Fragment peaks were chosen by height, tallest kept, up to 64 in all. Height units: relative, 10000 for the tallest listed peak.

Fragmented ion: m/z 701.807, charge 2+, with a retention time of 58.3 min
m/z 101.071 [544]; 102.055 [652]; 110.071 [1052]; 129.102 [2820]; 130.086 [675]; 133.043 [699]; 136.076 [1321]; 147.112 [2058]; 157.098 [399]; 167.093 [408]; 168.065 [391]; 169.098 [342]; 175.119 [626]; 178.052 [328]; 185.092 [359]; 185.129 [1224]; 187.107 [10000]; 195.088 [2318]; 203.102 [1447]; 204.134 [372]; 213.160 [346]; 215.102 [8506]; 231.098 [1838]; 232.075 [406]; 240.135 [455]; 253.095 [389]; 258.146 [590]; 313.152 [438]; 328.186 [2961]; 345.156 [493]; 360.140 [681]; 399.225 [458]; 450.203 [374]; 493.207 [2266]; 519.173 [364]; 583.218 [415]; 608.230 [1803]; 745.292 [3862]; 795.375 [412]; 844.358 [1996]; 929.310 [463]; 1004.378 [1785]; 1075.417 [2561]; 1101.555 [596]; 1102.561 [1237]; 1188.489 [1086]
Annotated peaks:
147.11	y(1) +K
493.21	y(4) +GC[+57.0215]E
608.23	y(5) +D
745.29	y(6) +H
844.36	y(7) +V
1004.38	y(8) +C[+57.0215]
1075.42	y(9) +A
215.10	b(2) +DV
328.19	b(3) +L
399.23	b(4) +A
795.38	b(7) +C[+57.0215]VH
129.10	y(1)-H2O
130.09	y(1)-NH3
258.15	y(2)-H2O
187.11	a(2)
185.13	internal-LA
213.16	internal-VL
232.08	internal-AC[+57.0215]
345.16	internal-LAC[+57.0215]
102.06	Imm-E
110.07	Imm-H
133.04	Imm-C(cam)
Possible identities: {"DVLAC[+57.0215]VHDGC[+57.0215]EK": 0.99}
Modified residues: carbamidomethylation on C5 and carbamidomethylation on C10
Matched intensity: 73%
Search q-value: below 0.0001

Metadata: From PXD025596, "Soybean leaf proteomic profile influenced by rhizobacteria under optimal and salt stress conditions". Source organism: Glycine max. Recorded for this sample: material: leaf; setting: growth chamber, vermiculite; time: 28 days after planting. The sample was digested using trypsin. The instrument used was Q Exactive HF.